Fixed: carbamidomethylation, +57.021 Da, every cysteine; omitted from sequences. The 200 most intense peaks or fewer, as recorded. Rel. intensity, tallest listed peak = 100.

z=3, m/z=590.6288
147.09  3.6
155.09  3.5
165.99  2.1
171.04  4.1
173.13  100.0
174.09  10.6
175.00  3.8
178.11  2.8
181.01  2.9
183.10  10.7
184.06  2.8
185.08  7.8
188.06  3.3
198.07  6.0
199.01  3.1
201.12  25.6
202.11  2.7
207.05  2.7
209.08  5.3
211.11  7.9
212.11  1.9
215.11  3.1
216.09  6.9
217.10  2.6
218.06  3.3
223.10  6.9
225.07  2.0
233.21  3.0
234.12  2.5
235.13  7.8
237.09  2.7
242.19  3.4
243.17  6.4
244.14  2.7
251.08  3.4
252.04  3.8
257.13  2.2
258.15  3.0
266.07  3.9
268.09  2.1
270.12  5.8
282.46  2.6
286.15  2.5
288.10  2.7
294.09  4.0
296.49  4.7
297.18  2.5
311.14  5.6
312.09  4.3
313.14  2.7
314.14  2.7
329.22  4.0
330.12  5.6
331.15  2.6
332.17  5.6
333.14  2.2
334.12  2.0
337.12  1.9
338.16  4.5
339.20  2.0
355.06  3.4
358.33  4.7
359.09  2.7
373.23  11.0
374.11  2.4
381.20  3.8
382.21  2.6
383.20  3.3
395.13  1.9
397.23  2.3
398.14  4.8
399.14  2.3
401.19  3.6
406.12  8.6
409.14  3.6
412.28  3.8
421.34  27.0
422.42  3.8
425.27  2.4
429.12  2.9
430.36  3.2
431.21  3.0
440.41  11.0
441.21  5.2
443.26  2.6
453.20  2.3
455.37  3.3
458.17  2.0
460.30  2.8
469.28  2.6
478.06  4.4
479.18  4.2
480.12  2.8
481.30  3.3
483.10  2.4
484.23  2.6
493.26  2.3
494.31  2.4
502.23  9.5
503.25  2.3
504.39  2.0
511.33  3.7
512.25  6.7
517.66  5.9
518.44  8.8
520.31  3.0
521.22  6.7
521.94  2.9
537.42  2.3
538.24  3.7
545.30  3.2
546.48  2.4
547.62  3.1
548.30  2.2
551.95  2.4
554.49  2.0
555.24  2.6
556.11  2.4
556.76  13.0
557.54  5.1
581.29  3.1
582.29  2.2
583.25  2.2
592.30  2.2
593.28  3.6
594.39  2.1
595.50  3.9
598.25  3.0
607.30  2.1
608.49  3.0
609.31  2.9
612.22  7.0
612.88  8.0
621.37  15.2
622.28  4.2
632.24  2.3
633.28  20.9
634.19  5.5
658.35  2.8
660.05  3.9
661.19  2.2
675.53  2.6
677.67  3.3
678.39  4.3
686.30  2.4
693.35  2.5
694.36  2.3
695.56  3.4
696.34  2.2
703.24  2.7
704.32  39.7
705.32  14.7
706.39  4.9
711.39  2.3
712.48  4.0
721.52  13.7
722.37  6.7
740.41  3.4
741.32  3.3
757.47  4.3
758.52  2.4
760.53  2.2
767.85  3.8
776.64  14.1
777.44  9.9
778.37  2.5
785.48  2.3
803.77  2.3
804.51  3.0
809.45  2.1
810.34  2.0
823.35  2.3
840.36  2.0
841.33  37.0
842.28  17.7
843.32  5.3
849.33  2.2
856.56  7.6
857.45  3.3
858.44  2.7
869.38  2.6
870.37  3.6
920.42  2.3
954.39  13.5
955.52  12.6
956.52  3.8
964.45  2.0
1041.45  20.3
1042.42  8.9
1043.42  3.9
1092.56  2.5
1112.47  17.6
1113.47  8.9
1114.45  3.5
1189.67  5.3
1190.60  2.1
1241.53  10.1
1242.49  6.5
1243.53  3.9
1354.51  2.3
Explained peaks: [(185.08, "y1"), (286.15, "y2"), (373.23, "y3"), (502.23, "y4"), (633.28, "y5"), (704.32, "y6"), (841.33, "y7"), (421.34, "y7²⁺"), (954.39, "y8"), (1041.45, "y9"), (1112.47, "y10"), (556.76, "y10²⁺"), (1241.53, "y11"), (621.37, "y11²⁺"), (721.52, "y13²⁺"), (201.12, "b2"), (329.22, "b3"), (658.35, "b6"), (183.10, "b2-H2O"), (173.13, "a2"), (374.11, "y3 M+1"), (503.25, "y4 M+1"), (634.19, "y5 M+1"), (705.32, "y6 M+1"), (842.28, "y7 M+1"), (1042.42, "y9 M+1"), (1113.47, "y10 M+1"), (1242.49, "y11 M+1")]
Possible identities:
  SLQSLEASLHAMESTR(+10), probability 99%
PTMs: a heavy SILAC label on R16 | Molecular formula: C66[13C]6H122N18[15N]4O27S | Share of listed intensity explained: 43% | From protein: Structural maintenance of chromosomes protein 3 (SMC3, Q9UQE7) | Protein positions: 759-774 | Species: Homo sapiens | Observed mass: 1768.865 Da | Order not shown by the fragments: S1-L2, S4-L5

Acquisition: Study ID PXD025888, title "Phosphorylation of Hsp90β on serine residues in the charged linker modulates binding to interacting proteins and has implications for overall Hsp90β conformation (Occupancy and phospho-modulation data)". The biological material was derived from Homo sapiens. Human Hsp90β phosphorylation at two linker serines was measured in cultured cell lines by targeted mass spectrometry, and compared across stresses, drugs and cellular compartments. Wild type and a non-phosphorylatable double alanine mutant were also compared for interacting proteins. MS used: Orbitrap Fusion. Expect fragment mass errors of up to 0.5 m/z.